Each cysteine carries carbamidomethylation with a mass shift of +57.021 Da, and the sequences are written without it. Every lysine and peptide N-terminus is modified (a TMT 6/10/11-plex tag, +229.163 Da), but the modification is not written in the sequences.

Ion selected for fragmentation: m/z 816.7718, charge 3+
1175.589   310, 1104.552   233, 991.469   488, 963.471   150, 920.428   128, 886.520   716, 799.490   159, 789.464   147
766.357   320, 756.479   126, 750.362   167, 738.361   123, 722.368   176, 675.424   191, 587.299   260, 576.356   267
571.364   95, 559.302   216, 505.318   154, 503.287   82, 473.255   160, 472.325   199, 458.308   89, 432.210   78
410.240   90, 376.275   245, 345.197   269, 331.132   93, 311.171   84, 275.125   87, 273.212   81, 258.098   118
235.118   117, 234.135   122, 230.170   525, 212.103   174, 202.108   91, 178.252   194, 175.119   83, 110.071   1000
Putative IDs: {"DQNYP[+15.9949]GAIAIHHPNVAEK": "75%"}
Observed mass: 2447.294 Da
Identified fragments: 110.071 immonium H | 212.103 internal PN | 230.170 tag ion | 235.118 internal HP | 275.125 internal HH | 311.171 internal PNV | 345.197 b1 | 376.275 y1 | 473.255 b2 | 503.287 y7-18^2 | 505.318 y2 | 559.302 a3 | 576.356 y3 | 587.299 b3 | 675.424 y4 | 722.368 a4 | 750.362 b4 | 789.464 y5 | 886.520 y6 | 920.428 b6 | 963.471 a7 | 991.469 b7 | 1104.552 b8 | 1175.589 b9

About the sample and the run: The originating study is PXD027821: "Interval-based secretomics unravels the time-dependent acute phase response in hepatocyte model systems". The sample derives from Homo sapiens. Conditions of this sample: material: secretome (cell culture supernatant). Proteins were cut into peptides with trypsin. The data come from Q Exactive.